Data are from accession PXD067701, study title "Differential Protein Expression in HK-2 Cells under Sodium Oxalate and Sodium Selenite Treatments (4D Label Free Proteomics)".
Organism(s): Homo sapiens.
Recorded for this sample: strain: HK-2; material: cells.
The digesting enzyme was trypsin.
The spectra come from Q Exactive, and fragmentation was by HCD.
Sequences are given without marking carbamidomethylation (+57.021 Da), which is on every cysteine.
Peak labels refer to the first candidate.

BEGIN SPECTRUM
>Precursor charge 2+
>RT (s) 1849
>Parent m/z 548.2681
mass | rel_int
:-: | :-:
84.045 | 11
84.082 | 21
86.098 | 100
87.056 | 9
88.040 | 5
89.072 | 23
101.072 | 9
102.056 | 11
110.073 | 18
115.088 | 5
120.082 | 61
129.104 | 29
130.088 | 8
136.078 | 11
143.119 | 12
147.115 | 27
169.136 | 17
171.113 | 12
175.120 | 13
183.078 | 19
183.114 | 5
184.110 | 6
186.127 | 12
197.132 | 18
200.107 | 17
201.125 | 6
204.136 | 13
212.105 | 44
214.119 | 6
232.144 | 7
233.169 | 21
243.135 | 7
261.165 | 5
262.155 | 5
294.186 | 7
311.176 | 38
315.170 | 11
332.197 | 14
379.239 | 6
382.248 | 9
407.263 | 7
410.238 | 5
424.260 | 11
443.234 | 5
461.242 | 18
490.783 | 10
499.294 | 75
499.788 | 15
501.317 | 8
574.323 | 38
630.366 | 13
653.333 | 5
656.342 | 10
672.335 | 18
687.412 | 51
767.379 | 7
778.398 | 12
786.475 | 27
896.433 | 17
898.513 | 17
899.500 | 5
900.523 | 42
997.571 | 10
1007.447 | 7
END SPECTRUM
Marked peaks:
ion	m/z
y1 +K	147.115
y2 +F	294.186
y3 +L	407.263
y5 +MD	653.333
y6 +N	767.379
y7 +E	896.433
b2 +AQ	200.107
y1-H2O	129.104
y1-NH3	130.088
y8-NH3	1007.447
b2-NH3	183.078
imm(E-H2O)	84.045
imm(K-NH3)	84.082
imm(L/I)	86.098
imm(N)	87.056
imm(D)	88.040
imm(Q)	101.072
imm(E)	102.056
imm(F)	120.082
Best hit: AQENMDLFK, fairly high, 90%
PTMs: none
Calculated mass: 1094.5066 Da
From protein: Catenin alpha-1 (CTNNA1, P35221)
Location: 480-488